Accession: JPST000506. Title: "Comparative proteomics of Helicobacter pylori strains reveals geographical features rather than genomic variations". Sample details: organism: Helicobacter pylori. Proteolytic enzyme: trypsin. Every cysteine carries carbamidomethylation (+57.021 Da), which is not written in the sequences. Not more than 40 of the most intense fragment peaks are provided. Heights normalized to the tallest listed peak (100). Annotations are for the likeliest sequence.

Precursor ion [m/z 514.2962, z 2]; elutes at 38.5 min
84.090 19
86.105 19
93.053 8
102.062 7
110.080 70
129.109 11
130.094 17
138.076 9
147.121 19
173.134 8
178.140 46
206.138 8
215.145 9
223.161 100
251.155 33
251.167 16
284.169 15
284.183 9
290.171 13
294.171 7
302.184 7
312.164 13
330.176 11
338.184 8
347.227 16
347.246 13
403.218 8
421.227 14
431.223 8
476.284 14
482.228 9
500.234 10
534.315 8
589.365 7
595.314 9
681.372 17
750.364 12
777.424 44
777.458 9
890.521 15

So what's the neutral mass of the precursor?
1026.578 Da, where the mass equals 2 times (m/z − 1.00728).

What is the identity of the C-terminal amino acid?
K, lysine.

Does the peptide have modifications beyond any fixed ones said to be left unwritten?
No, there is none to report.

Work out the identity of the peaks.
347.227 y3+ | 589.365 y5+ | 777.424 y7+ | 890.521 y8+ | 251.155 b2+ | 338.184 b3+ | 421.227 b4-H2O+ | 750.364 b7-H2O+

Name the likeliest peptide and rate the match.
HISTIESLK (very high)

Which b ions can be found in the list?
b2 and b3.

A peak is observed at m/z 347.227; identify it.
What appears at m/z 347.227 is y3+, namely the last 3 residues (SLK), charge 1+.